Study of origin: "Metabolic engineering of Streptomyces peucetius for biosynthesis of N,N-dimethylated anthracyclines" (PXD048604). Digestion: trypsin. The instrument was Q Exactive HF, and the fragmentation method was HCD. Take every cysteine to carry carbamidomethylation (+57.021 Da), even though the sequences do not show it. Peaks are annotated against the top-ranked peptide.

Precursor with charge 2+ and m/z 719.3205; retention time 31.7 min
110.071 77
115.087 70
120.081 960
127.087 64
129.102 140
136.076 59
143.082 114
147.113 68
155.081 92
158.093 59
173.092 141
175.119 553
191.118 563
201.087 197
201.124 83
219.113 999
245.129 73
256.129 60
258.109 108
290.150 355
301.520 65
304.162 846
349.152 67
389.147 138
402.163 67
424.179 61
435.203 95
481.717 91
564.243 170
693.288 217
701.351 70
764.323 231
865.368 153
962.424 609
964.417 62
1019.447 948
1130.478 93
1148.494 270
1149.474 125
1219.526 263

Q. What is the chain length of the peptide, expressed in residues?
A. 13 residues in total.

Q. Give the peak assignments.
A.
y1 +R 175.119
y2 +E 304.162
y3 +M 435.203
y4 +E 564.243
y5 +E 693.288
y6 +A 764.323
y7 +T 865.368
y8 +P 962.424
y8²⁺ 481.717
y9 +G 1019.447
y10 +E 1148.494
y11 +A 1219.526
b2 +FA 219.113
b3 +A 290.150
y1-NH3 158.093
y10-H2O 1130.478
a2 191.118
int AA-CO 115.087
int GP-CO 127.087
int AA 143.082
int GP 155.081
int TA 173.092
int AE 201.087
int GPT 256.129
int AEG 258.109
imm F 120.081

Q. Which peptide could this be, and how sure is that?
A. FAAEGPTAEEMER, very strong

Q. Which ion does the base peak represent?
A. The ion observed at m/z 219.113 is b2. It represents the first 2 residues (FA), charge 1+.